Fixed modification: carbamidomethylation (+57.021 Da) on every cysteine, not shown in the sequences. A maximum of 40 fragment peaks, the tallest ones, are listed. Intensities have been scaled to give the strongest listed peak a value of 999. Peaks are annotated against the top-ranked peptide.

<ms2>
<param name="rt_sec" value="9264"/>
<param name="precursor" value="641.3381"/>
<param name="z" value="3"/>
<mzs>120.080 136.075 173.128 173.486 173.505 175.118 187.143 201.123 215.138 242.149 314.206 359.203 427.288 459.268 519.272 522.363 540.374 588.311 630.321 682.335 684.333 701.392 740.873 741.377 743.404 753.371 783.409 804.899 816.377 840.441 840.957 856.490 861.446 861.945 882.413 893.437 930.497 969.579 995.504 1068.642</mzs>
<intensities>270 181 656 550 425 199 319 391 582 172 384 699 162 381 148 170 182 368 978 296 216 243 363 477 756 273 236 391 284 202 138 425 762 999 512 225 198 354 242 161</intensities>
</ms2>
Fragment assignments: y1 +R = 175.118; y4 +GIN = 459.268; y5 +E = 588.311; y6 +L = 701.392; y9 +ASA = 930.497; y13^2+ = 684.333; y14^2+ +I = 740.873; y15^2+ +Q = 804.899; y16^2+ +L = 861.446; b2 +TV = 201.123; b3 +L = 314.206; b8 = 893.437; a2 = 173.128; y14^2+ M+1 = 741.377; y16^2+ M+1 = 861.945
Peptide: TVLQIDNSVASALEGINR and a sodium ion in place of a proton (+21.982 Da), position not fixed by the fragments
Match confidence: 90%
Protein: Mitochondrial import receptor subunit TOM34 (Tomm34, Q9CYG7)
Protein positions: 110-127

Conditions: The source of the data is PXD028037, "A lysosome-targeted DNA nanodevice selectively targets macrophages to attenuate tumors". The sample originates from Mus musculus. Protease: trypsin. The spectra come from Orbitrap Fusion Lumos, and fragmentation was by HCD.